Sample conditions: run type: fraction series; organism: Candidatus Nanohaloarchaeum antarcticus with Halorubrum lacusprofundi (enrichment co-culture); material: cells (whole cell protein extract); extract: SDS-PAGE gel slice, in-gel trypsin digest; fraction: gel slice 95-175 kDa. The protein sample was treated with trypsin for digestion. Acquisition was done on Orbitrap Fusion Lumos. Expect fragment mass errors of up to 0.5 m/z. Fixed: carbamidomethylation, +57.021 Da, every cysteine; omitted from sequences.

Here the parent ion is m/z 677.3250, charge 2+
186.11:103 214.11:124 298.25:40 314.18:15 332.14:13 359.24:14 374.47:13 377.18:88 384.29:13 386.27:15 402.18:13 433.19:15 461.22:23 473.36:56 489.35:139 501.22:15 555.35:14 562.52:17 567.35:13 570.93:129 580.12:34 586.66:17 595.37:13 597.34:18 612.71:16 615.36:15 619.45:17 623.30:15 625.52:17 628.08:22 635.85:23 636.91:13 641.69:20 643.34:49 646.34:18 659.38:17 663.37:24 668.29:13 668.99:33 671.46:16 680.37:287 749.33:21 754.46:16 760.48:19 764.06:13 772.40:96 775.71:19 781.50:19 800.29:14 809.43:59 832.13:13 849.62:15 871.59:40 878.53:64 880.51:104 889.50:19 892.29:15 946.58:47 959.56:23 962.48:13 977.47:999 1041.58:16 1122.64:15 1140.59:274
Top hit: NVYPAEPGYSTR
Probability correct: 90%
Alternatives: none
Modified residues: none; Chemical formula: C60H88N16O20; Precursor error: -0.5 ppm; Explained intensity: 67%; Bond coverage: 5 of 11; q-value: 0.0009; Order not fixed by the main ion series: N1-V2, P7-R12
Peak labels: 680.37 [y6]; 809.43 [y7]; 880.51 [y8]; 977.47 [y9]; 489.35 [y9++]; 1140.59 [y10]; 570.93 [y10++]; 214.11 [b2]; 377.18 [b3]; 663.37 [y6-NH3]; 959.56 [y9-H2O]; 186.11 [a2]